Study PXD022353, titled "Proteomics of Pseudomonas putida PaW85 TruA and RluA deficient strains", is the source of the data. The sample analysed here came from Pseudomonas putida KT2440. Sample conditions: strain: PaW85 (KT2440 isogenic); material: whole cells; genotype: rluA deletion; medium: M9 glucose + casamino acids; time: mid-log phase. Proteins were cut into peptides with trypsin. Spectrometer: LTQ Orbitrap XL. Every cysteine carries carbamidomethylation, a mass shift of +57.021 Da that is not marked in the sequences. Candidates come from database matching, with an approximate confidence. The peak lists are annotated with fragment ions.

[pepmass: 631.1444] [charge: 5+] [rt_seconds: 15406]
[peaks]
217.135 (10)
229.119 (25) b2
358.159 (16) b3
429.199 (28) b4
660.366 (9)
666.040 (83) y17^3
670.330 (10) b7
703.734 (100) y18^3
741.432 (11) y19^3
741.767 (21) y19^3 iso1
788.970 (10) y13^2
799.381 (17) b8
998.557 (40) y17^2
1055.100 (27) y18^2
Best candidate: DIEAIGAEMILGNTFHLWLRPGTEVIKK
Confidence in the match: good
Competing matches: none
Modified residues: none | Formula: C144H231N37O40S | Error: -1.4 ppm | Backbone bonds with an ion: 9 of 27 | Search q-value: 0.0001 | Protein: Queuine tRNA-ribosyltransferase (tgt, Q88PL7) | Protein positions: 45-72 | Measured neutral mass: 3150.686 Da